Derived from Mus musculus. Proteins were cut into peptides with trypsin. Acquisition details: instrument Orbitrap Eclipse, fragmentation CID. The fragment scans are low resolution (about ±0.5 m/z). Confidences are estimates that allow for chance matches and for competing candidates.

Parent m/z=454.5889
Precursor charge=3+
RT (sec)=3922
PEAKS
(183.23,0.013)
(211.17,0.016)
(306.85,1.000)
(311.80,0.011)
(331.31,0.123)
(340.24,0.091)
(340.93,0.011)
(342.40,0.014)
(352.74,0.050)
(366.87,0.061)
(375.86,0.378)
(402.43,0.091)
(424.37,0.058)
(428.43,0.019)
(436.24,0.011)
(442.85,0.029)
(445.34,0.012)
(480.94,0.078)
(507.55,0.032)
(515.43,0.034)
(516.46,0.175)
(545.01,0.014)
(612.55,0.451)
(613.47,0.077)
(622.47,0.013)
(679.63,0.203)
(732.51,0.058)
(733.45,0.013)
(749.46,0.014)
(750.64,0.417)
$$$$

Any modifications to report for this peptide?
Yes, it bears a TMTpro tag on the N-terminus.

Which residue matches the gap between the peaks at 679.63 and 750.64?
The residue matching the gap of 71.01 is alanine (A), residue mass 71.04.

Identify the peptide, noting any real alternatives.
  (+304.21)-MADGAPLAGVR (99%)

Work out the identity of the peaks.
[(306.85, "y6++"), (331.31, "y3"), (340.24, "b4++"), (366.87, "b5-H2O++"), (375.86, "b5++"), (402.43, "y4"), (424.37, "b6++"), (480.94, "b7++"), (515.43, "y5"), (516.46, "b8++"), (612.55, "y6"), (613.47, "y6 iso1"), (679.63, "b4"), (732.51, "b5-H2O"), (733.45, "b5-H2O iso1"), (750.64, "b5")]

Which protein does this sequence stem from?
Synaptic vesicle glycoprotein 2A (Sv2a, Q9JIS5), residues 113 to 123.